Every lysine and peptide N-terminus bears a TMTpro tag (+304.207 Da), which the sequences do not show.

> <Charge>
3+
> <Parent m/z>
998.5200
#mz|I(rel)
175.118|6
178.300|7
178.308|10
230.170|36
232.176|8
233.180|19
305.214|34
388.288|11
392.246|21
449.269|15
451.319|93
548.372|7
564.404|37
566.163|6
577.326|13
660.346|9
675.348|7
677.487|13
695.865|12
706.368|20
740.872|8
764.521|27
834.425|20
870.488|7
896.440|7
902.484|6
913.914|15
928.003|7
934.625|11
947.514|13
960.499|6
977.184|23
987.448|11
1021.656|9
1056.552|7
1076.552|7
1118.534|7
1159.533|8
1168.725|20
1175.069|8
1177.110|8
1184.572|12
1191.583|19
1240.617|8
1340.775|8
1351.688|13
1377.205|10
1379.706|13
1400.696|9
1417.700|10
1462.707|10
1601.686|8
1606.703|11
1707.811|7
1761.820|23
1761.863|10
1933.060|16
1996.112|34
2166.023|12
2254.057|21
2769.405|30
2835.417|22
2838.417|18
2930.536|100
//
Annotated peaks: 451.319 y1, 564.404 y2, 677.487 y3, 764.521 y4, 934.625 y6, 1021.656 y7, 1168.725 y8, 392.246 b1, 449.269 b2, 577.326 b3, 706.368 b4, 834.425 b5, 947.514 b6, 1076.552 b7, 1191.583 b8, 1462.707 b10, 1761.820 b13-CH4SO, 2166.023 b17-CH4SO, 977.184 prec-CH4SO³⁺, 305.214 tag ion
Ranking:
1) SGQEQIEDRDTM[+15.9949]DFSGLSLIK (confidence 0.99)
Mods: oxidation on M12
Formula: C115[13C]14H211N29[15N]4O45S
Calculated mass: 2992.5309 Da
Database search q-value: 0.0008
Source protein: Huntingtin-interacting protein 1-related protein (Hip1r, Q9JKY5)
Protein positions: 955-975
Order not fixed by the main ion series: R9-D10, T11-D13, G16-L17

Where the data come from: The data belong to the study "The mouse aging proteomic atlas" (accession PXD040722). The sample was taken from Mus musculus. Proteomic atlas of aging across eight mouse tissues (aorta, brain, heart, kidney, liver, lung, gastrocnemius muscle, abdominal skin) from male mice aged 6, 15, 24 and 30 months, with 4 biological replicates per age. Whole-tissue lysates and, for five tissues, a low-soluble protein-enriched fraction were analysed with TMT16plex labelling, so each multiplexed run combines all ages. Conditions of this sample: strain: C57BL/6J; genotype: wild type; mixed in run: ages 6, 15, 24 and 30 months. The protease here was trypsin. The peptides were measured on Orbitrap Fusion Lumos.